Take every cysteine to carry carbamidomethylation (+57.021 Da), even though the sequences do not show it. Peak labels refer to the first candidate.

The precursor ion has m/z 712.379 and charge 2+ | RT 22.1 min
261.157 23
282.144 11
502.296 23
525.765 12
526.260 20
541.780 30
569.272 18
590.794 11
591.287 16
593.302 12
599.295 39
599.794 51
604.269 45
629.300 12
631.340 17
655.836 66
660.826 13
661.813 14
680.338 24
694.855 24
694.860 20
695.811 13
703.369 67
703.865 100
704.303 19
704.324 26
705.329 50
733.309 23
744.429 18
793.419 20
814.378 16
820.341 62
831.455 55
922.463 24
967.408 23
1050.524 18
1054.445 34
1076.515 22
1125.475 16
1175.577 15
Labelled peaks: 261.157 -> y2 | 502.296 -> y4 | 525.765 -> b9^2 | 541.780 -> y9^2 | 590.794 -> y10-17^2 | 593.302 -> b5 | 599.295 -> y10^2 | 599.794 -> y10^2+i | 631.340 -> y5 | 655.836 -> y11^2 | 680.338 -> b6 | 703.369 -> prec-18^2 | 703.865 -> prec-17^2 | 744.429 -> y6 | 793.419 -> b7 | 831.455 -> y7 | 922.463 -> b8 | 1050.524 -> b9
Putative IDs: {"ILDNHSLEQLNK": 0.99}
Chemical formula: C61H102N18O21
Cleavages seen: 9 of 11
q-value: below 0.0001
Protein: DinB superfamily protein (BB050_01822, A0AAC9D1F6)
Measured neutral mass: 1422.743 Da
Order taken from the database: N4-H5, N11-K12

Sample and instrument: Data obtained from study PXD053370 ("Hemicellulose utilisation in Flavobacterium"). Source organism: Flavobacterium sp. F52. Experimental condition: strain: DSM2064 (UW101); material: whole cells; medium: minimal A medium with xyloglucan. Digestion was done with trypsin. Instrument | Orbitrap Fusion.